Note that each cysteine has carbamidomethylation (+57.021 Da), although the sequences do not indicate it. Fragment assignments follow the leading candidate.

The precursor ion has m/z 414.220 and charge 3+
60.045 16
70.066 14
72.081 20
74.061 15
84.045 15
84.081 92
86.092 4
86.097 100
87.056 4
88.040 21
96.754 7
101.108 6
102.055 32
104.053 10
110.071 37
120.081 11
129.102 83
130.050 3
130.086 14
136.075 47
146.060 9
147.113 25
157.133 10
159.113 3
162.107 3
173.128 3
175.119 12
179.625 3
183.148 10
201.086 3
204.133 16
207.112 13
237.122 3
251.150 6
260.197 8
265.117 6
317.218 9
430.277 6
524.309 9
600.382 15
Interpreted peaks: 60.045 (imm(S)), 72.081 (imm(V)), 74.061 (y1(2+)), 84.045 (imm(E-H2O)), 84.081 (imm(K-NH3)), 86.097 (imm(L/I)), 88.040 (imm(D)), 101.108 (a1), 102.055 (imm(E)), 129.102 (y1-H2O), 130.086 (y1-NH3), 136.075 (imm(Y)), 147.113 (y1), 260.197 (y2), 524.309 (y4)
Likeliest peptide: KASVDSETYLK
Estimated confidence: good
Chemical formula: C54H89N13O20; Theoretical neutral mass: 1239.6347 Da; Order taken from the database: K1-E7, T8-Y9

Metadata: Origin (species): Trichoplax sp. H2. Metaproteomics of whole Trichoplax H2 animals hosting two intracellular bacterial symbionts. Pooled samples of 10 or 30 individuals were analysed to characterise symbiont physiology. No experimental contrast between conditions is designed. Digestion enzyme: trypsin. Tandem mass spectra were obtained on Q Exactive by means of HCD fragmentation.